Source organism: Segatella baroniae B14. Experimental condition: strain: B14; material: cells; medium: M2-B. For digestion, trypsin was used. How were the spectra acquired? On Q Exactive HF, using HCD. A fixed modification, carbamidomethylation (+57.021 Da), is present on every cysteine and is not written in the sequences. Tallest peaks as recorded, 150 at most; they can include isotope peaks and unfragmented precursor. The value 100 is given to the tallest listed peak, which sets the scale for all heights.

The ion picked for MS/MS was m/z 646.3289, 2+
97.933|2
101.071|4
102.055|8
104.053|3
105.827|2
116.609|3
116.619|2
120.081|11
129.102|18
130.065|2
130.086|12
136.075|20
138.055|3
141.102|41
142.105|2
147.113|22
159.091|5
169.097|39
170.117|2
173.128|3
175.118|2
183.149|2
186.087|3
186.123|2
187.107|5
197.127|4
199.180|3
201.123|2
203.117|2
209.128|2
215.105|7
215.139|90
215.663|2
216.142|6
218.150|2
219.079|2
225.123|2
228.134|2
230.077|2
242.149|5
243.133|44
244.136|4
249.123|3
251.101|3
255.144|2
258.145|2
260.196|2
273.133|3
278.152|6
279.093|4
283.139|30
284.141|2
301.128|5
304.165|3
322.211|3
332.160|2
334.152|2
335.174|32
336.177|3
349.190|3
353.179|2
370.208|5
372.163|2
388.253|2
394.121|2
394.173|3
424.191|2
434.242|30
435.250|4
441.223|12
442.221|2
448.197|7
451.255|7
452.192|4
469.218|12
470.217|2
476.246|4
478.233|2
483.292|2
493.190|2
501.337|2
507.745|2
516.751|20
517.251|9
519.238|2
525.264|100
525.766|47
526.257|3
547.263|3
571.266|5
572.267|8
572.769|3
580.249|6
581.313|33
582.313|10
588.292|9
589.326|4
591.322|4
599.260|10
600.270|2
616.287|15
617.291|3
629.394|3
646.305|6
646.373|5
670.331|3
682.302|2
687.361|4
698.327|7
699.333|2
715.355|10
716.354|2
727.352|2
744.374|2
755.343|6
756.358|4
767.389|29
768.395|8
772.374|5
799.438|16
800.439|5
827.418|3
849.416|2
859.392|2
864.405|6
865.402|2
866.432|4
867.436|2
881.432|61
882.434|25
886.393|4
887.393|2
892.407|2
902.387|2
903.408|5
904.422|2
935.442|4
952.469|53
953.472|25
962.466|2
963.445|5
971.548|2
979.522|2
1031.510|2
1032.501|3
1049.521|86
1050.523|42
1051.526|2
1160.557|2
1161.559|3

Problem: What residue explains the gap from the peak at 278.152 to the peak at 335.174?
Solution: Here the gap is 57.022, a match for glycine (G) with its residue mass of 57.021.

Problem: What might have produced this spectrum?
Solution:
1. IEPANWFVGMK (confidence 99%)

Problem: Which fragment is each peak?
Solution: y1 147.113 | y2 278.152 | y3 335.174 | y4 434.242 | y5 581.313 | y6 767.389 | y7 881.432 | y7^2 441.223 | y8 952.469 | y9 1049.521 | b2 243.133 | b5 525.264 | y1-H2O 129.102 | y1-NH3 130.086 | y7-NH3 864.405 | y8-NH3 935.442 | y9-NH3 1032.501 | y9-NH3^2 516.751 | y10-H2O 1160.557 | b2-H2O 225.123 | a2 215.139 | int. PA-CO 141.102 | int. PA 169.097 | int. AN 186.087 | int. NW-CO 273.133 | int. PAN 283.139 | int. NW 301.128 | int. FVG 304.165 | int. WF 334.152 | int. ANW 372.163 | int. NWF 448.197 | int. PANW 469.218 | int. NWFV 547.263 | int. PANWF 616.287 | int. PANWFV 715.355 | E immonium 102.055 | M immonium 104.053 | F immonium 120.081 | W immonium 159.091 | int. PA-CO M+1 142.105 | a2 M+1 216.142 | b2 M+1 244.136 | int. PAN M+1 284.141 | y3 M+1 336.177 | y9-NH3^2 M+1 517.251 | y5 M+1 582.313 | int. PANWF M+1 617.291 | int. PANWFV M+1 716.354 | y6 M+1 768.395 | y7-NH3 M+1 865.402 | y7 M+1 882.434 | y8 M+1 953.472 | y9 M+1 1050.523 | y9 M+2 1051.526 | y10-H2O M+1 1161.559

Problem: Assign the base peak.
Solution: At m/z 525.264 the ion is b5, which denotes the first 5 residues (IEPAN), charge 1+.

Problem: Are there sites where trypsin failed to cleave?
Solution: No.

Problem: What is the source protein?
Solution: Putative glycosyl hydrolase, family 13 (PBR_0338, D8DXY9), residues 25 to 35.